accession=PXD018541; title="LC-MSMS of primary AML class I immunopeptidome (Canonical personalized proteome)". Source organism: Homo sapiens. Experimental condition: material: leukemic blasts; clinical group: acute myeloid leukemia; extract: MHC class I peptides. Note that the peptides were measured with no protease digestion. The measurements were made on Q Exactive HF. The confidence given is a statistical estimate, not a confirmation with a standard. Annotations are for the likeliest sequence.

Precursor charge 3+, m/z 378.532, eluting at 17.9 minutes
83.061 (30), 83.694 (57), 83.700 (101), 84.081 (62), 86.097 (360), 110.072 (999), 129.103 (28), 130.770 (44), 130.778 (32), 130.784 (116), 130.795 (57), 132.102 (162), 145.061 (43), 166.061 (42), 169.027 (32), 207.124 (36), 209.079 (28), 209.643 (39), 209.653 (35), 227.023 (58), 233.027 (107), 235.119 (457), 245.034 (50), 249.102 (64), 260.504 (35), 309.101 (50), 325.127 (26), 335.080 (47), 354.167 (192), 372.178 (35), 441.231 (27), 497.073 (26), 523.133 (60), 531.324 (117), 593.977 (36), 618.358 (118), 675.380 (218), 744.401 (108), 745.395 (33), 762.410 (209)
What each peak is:
86.10	immonium L/I
110.07	immonium H
132.10	y1
145.06	SG internal
207.12	a2
235.12	b2
354.17	b3-H2O
372.18	b3
441.23	y9-H2O++
531.32	y5
618.36	y6
675.38	y7
744.40	y8-H2O
762.41	y8
Possible identities: {"HPHSGSGRSVL": "99%"}
Modifications: none | Cleavages seen: 6 of 10 | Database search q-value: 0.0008 | Source protein: Sterol regulatory element-binding protein 2 (SREBF2, Q12772) | Position in protein: 512-522 | Taxon: Homo sapiens | Order taken from the database: H1-P2, G7-V10